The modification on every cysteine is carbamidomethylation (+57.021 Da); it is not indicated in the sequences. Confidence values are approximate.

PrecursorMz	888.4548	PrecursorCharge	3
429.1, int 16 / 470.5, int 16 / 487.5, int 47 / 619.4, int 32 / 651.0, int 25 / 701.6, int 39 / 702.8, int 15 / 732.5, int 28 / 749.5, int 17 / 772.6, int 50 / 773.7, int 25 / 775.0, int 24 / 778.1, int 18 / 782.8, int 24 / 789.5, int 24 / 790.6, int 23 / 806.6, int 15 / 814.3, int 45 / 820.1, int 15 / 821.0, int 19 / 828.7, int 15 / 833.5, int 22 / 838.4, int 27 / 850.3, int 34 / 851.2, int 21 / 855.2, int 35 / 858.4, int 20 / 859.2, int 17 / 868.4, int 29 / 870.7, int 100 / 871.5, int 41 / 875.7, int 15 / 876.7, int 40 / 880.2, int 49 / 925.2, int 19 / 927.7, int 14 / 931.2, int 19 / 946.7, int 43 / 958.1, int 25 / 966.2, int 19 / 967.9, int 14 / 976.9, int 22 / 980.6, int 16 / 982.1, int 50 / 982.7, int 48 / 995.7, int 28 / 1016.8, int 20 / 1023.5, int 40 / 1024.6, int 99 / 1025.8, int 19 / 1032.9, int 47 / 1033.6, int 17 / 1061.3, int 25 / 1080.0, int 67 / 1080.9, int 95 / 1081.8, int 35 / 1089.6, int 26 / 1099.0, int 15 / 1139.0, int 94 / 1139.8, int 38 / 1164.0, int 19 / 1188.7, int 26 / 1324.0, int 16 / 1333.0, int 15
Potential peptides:
* GGYPLMIM[Oxidation]AEEIEQEALATLVVNR (prob. 0.55)
* something unlisted (prob. 0.45)
What each peak is:
429.1, int 16 = unknown / 470.5, int 16 = unknown / 487.5, int 47 = y(4) / 619.4, int 32 = b(6) / 651.0, int 25 = unknown / 701.6, int 39 = y(6) / 702.8, int 15 = unknown / 732.5, int 28 = b(7) / 749.5, int 17 = unknown / 772.6, int 50 = y(7) / 773.7, int 25 = y(7) iso1 / 775.0, int 24 = unknown / 778.1, int 18 = unknown / 782.8, int 24 = unknown / 789.5, int 24 = unknown / 790.6, int 23 = unknown / 806.6, int 15 = unknown / 814.3, int 45 = unknown / 820.1, int 15 = unknown / 821.0, int 19 = unknown / 828.7, int 15 = unknown / 833.5, int 22 = unknown / 838.4, int 27 = unknown / 850.3, int 34 = unknown / 851.2, int 21 = unknown / 855.2, int 35 = unknown / 858.4, int 20 = unknown / 859.2, int 17 = unknown / 868.4, int 29 = unknown / 870.7, int 100 = unknown / 871.5, int 41 = unknown / 875.7, int 15 = unknown / 876.7, int 40 = unknown / 880.2, int 49 = unknown / 925.2, int 19 = unknown / 927.7, int 14 = unknown / 931.2, int 19 = unknown / 946.7, int 43 = b(17)^2 / 958.1, int 25 = unknown / 966.2, int 19 = unknown / 967.9, int 14 = unknown / 976.9, int 22 = unknown / 980.6, int 16 = unknown / 982.1, int 50 = b(18)^2 / 982.7, int 48 = unknown / 995.7, int 28 = unknown / 1016.8, int 20 = unknown / 1023.5, int 40 = unknown / 1024.6, int 99 = unknown / 1025.8, int 19 = unknown / 1032.9, int 47 = b(19)^2 / 1033.6, int 17 = unknown / 1061.3, int 25 = unknown / 1080.0, int 67 = unknown / 1080.9, int 95 = unknown / 1081.8, int 35 = unknown / 1089.6, int 26 = unknown / 1099.0, int 15 = unknown / 1139.0, int 94 = b(21)^2 / 1139.8, int 38 = unknown / 1164.0, int 19 = unknown / 1188.7, int 26 = unknown / 1324.0, int 16 = unknown / 1333.0, int 15 = unknown

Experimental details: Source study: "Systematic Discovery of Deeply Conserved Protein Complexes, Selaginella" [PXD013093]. The sample was prepared from Selaginella moellendorffii. The protein sample was treated with trypsin for digestion. Spectra from Orbitrap Fusion Lumos. Low-resolution MS/MS; allow 0.5 m/z on fragment masses.